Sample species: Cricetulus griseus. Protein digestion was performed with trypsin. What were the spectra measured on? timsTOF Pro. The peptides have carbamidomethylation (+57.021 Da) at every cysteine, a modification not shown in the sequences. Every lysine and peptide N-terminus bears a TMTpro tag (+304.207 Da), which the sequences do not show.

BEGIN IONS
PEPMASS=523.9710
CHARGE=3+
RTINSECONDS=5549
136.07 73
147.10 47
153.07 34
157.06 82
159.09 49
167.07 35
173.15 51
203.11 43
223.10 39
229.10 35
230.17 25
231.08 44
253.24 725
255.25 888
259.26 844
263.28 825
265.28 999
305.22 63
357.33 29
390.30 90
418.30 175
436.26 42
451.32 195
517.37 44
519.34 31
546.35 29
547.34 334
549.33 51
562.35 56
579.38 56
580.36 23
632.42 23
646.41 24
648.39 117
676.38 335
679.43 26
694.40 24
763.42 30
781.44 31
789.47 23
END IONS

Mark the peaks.
305.22 -> intact tag, 390.30 -> a1, 418.30 -> b1, 451.32 -> y1, 519.34 -> a2, 547.34 -> b2, 562.35 -> y2-NH3, 579.38 -> y2, 648.39 -> a3, 676.38 -> b3, 694.40 -> y3, 763.42 -> y4-H2O, 781.44 -> y4, 789.47 -> b4

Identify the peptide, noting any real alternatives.
1) LEELSDQK	almost certain, 98%

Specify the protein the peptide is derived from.
Inositol 1,4,5-trisphosphate receptor (A0A8C2LFY5), residues 540 to 547; the same sequence is also encoded elsewhere (other genes: 2).

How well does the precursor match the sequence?
Against the calculated m/z of 523.9708, the error is +0.3 ppm.

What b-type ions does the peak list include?
b1, b2, b3 and b4.

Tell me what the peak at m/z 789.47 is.
Identity of m/z 789.47: b4 - the first 4 residues (LEEL), charge 1+.